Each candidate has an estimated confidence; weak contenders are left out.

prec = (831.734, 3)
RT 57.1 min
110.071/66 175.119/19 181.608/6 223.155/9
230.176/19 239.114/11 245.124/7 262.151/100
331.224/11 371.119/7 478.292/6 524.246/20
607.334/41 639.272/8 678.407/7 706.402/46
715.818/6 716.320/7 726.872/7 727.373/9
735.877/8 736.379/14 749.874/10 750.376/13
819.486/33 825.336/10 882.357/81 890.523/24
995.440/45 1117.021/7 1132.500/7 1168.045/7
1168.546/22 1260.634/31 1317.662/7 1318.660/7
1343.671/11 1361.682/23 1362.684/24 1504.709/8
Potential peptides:
1. [+229.1629]-TFEVLATN[-17.0265]GDTHLGGEDFDSR (0.70)
Neutral mass: 2492.180 Da
Peak labels:
- 110.071: imm H
- 175.119: y1+
- 239.114: internal TH
- 245.124: y2-NH3+
- 262.151: y2+
- 331.224: b1+
- 371.119: internal TN[-17.0265]GD
- 478.292: b2+
- 524.246: y4+
- 607.334: b3+
- 639.272: y5+
- 678.407: a4+
- 706.402: b4+
- 749.874: b12++
- 750.376: b12++ iso1
- 819.486: b5+
- 825.336: y7+
- 882.357: y8+
- 890.523: b6+
- 995.440: y9+
- 1132.500: y10+
- 1260.634: b10+
- 1343.671: b11-H2O+
- 1361.682: b11+
- 1362.684: b11+ iso1

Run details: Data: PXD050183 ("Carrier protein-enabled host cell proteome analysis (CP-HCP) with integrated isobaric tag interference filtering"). Organism of origin: Escherichia coli. The sample: strain: DH5-alpha; material: cell lysate digest; medium: LB broth. Proteins were subjected to digestion with trypsin. Mass spectrometer: Orbitrap Fusion. Fragmentation method: HCD.